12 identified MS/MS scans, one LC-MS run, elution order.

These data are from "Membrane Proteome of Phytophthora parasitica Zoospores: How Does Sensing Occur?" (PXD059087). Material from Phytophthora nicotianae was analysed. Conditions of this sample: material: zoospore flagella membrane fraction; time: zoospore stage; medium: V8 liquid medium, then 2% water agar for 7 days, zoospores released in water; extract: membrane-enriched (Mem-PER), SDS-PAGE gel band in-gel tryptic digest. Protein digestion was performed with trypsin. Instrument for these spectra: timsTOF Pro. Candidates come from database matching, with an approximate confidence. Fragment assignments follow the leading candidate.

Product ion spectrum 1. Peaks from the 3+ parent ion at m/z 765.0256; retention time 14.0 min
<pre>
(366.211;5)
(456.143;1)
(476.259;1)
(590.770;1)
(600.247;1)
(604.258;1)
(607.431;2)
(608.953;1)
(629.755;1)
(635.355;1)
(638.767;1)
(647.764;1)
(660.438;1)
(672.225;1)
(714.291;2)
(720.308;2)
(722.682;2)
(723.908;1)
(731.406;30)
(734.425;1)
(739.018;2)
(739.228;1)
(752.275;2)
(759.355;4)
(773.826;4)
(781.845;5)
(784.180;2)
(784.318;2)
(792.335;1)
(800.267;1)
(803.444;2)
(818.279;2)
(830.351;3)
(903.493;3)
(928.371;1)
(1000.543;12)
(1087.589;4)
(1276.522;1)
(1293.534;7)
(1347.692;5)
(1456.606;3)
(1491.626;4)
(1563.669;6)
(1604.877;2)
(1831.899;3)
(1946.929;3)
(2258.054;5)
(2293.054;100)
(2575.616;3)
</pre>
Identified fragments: y7^2 (366.211) | y7 (731.406) | parent-17^3 (759.355) | b14^2 (781.845) | b7-18 (800.267) | b7 (818.279) | b15^2 (830.351) | y9 (903.493) | b8-18 (928.371) | y10 (1000.543) | y11 (1087.589) | b11 (1293.534) | y13 (1347.692) | b13 (1491.626) | parent (2293.054)
Assignment: ESEDNNEKPYSPTAPGTSTIR
Reliability: strong
Modified residues: none
Chemical formula: C95H149N27O39

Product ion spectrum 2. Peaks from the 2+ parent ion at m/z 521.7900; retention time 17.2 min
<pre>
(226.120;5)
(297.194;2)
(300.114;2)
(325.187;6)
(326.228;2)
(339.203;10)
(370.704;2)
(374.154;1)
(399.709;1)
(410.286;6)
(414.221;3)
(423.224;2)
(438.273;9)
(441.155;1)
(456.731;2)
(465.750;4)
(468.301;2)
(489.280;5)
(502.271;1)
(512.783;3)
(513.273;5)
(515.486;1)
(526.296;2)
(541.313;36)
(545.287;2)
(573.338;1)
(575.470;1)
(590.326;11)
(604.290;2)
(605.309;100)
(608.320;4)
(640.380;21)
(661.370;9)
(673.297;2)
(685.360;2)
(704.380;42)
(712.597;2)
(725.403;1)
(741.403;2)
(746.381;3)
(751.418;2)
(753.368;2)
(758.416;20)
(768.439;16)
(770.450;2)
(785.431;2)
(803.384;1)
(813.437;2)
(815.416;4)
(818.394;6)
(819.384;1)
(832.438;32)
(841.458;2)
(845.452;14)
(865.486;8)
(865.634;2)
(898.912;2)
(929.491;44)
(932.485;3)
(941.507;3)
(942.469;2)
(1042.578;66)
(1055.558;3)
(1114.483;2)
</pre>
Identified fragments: int PQ (226.120) | int PQV (325.187) | b3 (339.203) | b4 (438.273) | y8-17^2 (456.731) | parent-18^2 (512.783) | parent-17^2 (513.273) | y5-64 (541.313) | y5 (605.309) | y6-64 (640.380) | y6 (704.380) | y7-64 (768.439) | y7-17 (815.416) | y7 (832.438) | y8 (929.491) | parent (1042.578)
Assignment: LPQVPVSM(ox)R
Reliability: very strong
Modified residues: oxidation on M8
Chemical formula: C45H79N13O13S

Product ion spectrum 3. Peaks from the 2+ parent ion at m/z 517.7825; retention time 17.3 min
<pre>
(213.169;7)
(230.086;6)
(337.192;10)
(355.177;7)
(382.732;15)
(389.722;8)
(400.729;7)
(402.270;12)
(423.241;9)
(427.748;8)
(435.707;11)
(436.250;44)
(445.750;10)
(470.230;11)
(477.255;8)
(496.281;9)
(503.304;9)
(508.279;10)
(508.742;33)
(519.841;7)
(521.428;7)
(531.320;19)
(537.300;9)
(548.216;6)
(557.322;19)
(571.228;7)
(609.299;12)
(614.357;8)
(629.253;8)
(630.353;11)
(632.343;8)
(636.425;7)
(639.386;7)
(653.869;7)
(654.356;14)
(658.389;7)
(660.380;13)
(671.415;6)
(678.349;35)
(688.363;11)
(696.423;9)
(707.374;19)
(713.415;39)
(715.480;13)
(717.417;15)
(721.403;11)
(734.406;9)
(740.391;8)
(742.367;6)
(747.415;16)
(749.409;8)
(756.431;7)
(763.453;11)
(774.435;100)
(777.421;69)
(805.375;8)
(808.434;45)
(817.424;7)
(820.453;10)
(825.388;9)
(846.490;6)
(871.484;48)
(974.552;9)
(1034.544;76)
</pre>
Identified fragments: y8^2 (445.750) | y5 (531.320) | y6 (678.349) | b7 (688.363) | y7-64 (713.415) | y7 (777.421)
Assignment: SGIVM(ox)AIAEK
Reliability: strong
Modified residues: oxidation on M5
Chemical formula: C44H79N11O15S

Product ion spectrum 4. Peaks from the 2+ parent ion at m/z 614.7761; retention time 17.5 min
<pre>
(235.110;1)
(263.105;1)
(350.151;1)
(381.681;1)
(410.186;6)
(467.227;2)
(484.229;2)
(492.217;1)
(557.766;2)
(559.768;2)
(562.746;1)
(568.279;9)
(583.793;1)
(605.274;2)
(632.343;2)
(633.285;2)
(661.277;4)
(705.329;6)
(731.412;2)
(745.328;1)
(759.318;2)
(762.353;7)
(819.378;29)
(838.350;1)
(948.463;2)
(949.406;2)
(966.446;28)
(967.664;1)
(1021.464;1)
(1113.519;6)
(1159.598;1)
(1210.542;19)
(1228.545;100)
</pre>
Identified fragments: a2 (235.110) | b2 (263.105) | y6^2 (381.681) | y7^2 (410.186) | y3 (467.227) | y4 (568.279) | a6 (633.285) | b6 (661.277) | y5 (705.329) | y6-17 (745.328) | y6 (762.353) | y7 (819.378) | y8-17 (949.406) | y8 (966.446) | y9 (1113.519) | parent (1228.545)
Assignment: DFFGGHTYER
Reliability: very strong
Modified residues: none
Chemical formula: C56H73N15O17

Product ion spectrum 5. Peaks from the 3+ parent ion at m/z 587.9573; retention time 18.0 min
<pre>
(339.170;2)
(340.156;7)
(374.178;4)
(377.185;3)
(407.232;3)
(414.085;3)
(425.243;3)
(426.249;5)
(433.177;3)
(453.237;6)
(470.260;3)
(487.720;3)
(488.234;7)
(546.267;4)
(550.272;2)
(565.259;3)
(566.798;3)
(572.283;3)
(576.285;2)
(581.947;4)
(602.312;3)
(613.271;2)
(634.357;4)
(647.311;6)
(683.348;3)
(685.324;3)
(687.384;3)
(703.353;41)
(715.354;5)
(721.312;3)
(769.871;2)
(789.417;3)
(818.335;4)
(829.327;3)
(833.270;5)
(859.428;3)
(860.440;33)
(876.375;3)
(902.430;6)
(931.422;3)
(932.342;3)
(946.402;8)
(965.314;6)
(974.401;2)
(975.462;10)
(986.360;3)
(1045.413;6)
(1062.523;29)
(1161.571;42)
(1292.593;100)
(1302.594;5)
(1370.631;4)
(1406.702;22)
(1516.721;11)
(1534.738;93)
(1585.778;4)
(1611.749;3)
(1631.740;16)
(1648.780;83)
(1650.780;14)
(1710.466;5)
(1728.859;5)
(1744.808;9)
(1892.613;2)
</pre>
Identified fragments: b3-18 (339.170) | b3-17 (340.156) | int ELM (374.178) | int MVSD (433.177) | b4-17 (453.237) | b4 (470.260) | y8^2 (488.234) | y10-18^2 (572.283) | parent-18^3 (581.947) | b6-17 (683.348) | y12^2 (703.353) | y7 (860.440) | b8 (902.430) | y8 (975.462) | y10 (1161.571) | y11 (1292.593) | y13-18 (1516.721) | y13 (1534.738) | y14-17 (1631.740) | y14 (1648.780)
Assignment: LNELMVSDPEKEETK
Reliability: very strong
Modified residues: none
Chemical formula: C74H124N18O29S

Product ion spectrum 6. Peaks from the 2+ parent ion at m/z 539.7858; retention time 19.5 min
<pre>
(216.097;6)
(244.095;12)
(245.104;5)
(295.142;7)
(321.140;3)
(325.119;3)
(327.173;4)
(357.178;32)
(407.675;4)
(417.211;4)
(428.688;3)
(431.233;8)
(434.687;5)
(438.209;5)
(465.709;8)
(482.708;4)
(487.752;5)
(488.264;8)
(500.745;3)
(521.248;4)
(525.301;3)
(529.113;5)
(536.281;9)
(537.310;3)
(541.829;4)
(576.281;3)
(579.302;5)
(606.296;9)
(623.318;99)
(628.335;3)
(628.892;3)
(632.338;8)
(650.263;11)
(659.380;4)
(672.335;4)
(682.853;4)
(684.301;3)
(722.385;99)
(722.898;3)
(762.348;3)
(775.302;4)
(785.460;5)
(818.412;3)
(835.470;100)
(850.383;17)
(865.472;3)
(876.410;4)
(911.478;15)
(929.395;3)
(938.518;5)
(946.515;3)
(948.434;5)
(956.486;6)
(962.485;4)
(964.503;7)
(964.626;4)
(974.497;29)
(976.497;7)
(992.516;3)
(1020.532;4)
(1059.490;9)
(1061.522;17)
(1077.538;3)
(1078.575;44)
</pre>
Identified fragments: a2 (216.097) | b2 (244.095) | b3 (357.178) | y5 (536.281) | y6-17 (606.296) | y6 (623.318) | b6-18 (672.335) | y7 (722.385) | y8 (835.470) | y9-18 (946.515) | y9 (964.503)
Assignment: NELVSFNAGK
Reliability: very strong
Modified residues: none
Chemical formula: C47H75N13O16

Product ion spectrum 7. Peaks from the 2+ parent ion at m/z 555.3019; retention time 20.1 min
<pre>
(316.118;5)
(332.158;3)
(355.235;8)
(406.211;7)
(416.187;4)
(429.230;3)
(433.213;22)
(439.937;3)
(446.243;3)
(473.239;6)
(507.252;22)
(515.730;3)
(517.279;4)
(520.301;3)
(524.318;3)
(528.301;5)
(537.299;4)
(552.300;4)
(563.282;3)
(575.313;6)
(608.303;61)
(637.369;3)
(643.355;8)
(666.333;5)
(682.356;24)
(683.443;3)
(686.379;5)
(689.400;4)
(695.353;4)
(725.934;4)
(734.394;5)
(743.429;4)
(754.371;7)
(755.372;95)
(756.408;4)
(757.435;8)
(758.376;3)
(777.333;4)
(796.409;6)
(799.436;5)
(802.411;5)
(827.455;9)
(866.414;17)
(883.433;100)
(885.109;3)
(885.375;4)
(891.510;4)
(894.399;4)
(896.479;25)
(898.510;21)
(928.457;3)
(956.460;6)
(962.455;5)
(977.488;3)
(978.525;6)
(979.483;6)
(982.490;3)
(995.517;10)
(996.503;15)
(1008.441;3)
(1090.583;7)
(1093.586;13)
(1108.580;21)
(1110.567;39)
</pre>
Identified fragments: y3-17 (332.158) | b3 (355.235) | y4 (406.211) | y8-18^2 (433.213) | y5 (507.252) | y6 (608.303) | y7 (755.372) | y8-17 (866.414) | y8 (883.433) | y9-17 (979.483) | y9 (996.503)
Assignment: LLQFTTGSSR
Reliability: very strong
Modified residues: none
Chemical formula: C48H80N14O16

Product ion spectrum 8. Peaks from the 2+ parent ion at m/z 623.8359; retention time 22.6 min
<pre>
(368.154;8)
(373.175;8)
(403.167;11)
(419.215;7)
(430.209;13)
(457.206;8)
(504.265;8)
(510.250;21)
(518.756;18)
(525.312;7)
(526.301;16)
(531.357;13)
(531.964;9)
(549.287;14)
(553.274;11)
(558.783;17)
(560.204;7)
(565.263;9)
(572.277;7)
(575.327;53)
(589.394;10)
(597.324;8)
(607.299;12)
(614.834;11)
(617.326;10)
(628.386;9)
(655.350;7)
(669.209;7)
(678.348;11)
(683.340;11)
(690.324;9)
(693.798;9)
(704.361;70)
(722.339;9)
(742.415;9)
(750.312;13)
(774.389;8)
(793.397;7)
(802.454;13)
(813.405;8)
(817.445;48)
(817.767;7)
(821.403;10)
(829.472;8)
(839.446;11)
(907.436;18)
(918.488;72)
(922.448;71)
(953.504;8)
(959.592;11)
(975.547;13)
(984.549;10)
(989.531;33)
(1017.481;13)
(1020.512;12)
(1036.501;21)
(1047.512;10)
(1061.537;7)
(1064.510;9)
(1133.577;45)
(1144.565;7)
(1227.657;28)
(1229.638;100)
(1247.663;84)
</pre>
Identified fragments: y11-17^2 (558.783) | parent-18^2 (614.834) | y6 (704.361) | y7 (817.445) | y8 (918.488) | b10-18 (953.504) | y9 (989.531) | y11 (1133.577)
Assignment: LGSATLEIDATR
Reliability: strong
Modified residues: none
Chemical formula: C52H91N15O20

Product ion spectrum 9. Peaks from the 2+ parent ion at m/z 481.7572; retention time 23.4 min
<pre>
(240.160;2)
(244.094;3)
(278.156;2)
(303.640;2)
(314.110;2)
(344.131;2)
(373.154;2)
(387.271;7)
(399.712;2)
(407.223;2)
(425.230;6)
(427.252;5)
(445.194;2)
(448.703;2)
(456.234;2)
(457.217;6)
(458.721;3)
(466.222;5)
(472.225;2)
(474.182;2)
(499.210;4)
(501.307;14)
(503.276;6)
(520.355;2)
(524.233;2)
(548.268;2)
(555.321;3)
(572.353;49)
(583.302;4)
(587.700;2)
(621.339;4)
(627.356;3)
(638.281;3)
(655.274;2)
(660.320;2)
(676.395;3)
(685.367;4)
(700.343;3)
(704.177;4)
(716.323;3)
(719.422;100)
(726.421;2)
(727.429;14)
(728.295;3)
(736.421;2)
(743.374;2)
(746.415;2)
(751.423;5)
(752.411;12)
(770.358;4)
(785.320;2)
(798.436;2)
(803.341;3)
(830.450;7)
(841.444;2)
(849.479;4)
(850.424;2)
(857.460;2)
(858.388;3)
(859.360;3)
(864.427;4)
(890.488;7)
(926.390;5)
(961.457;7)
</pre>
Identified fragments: b2 (244.094) | b3-18 (373.154) | y3 (387.271) | y5-17 (555.321) | y5 (572.353) | y6 (719.422) | y7-17 (830.450)
Assignment: DQFANLVR
Reliability: very strong
Modified residues: none
Chemical formula: C42H67N13O13

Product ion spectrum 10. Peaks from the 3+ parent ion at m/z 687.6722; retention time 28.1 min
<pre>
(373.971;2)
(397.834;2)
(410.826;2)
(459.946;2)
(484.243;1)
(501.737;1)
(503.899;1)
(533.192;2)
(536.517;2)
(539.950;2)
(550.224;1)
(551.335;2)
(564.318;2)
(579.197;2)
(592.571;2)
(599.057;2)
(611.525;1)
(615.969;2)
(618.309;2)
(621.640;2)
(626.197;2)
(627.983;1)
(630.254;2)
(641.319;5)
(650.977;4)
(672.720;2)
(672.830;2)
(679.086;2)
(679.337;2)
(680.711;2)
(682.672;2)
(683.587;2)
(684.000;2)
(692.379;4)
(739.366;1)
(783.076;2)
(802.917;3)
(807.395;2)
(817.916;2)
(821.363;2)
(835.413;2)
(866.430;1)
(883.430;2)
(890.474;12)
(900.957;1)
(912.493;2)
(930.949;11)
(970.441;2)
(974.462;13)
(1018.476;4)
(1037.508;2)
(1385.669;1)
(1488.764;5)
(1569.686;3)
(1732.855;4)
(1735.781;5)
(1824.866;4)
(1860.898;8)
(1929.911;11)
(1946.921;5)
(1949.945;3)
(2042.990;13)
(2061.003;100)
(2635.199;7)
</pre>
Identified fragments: y5 (564.318) | y12-17^2 (679.337) | y6 (692.379) | y15^2 (866.430) | y8 (890.474) | y16^2 (930.949) | y17^2 (974.462) | y9 (1037.508) | y16 (1860.898) | y17-18 (1929.911) | parent (2061.003)
Assignment: LSEEDISHIM(ox)PTQGFNVK
Reliability: strong
Modified residues: oxidation on M10
Chemical formula: C89H141N23O31S

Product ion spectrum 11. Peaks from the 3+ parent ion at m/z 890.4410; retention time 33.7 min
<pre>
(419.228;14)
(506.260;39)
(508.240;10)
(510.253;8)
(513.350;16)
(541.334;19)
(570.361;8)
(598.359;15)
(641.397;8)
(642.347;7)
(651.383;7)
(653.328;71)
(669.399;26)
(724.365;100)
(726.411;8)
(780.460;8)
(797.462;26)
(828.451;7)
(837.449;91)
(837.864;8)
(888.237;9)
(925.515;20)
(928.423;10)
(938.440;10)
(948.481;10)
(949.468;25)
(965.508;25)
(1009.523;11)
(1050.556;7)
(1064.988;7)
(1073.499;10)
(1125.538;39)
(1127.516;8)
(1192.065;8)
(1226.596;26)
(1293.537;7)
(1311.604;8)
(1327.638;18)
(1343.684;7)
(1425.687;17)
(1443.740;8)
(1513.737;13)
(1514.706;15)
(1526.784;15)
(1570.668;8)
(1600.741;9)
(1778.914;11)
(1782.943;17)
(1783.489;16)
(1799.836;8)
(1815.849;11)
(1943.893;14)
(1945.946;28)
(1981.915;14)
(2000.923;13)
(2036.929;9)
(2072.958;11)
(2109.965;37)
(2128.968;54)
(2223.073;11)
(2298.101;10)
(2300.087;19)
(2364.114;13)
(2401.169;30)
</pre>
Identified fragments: y4 (419.228) | y5 (506.260) | b6 (541.334) | a7 (570.361) | b7 (598.359) | a8 (641.397) | b8-18 (651.383) | y6 (653.328) | b8 (669.399) | y7 (724.365) | b9 (726.411) | b10 (797.462) | y8 (837.449) | b12 (925.515) | y18-17^2 (928.423) | y9-17 (948.481) | y9 (965.508) | y22^2 (1064.988) | y10 (1125.538) | y25-17^2 (1192.065) | y11 (1226.596) | y12 (1327.638) | b17-18 (1425.687) | b17 (1443.740) | y13 (1513.737) | b18-18 (1526.784) | y14 (1600.741) | y17 (1815.849) | y19 (1943.893) | b21 (1945.946) | y20 (2000.923) | y22 (2128.968)
Assignment: GLVTGLGAGAGAGSSWTTC(cam)QLAFSGNTK
Reliability: very strong
Modified residues: carbamidomethylation on C19
Chemical formula: C114H181N33O39S

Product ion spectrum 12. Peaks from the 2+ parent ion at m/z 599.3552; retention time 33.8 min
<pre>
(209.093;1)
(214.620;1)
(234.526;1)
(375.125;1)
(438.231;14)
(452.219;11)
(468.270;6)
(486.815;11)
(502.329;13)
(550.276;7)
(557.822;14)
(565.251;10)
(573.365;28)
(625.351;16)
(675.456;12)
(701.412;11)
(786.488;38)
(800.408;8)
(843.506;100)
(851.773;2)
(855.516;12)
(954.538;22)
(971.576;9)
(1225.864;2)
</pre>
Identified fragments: y4 (502.329) | y5 (573.365) | y7 (786.488) | y8 (843.506) | y9-17 (954.538) | y9 (971.576)
Assignment: (ac)-ALQGNVAILTR
Reliability: very strong
Modified residues: acetylation on the N-terminus
Chemical formula: C52H92N16O16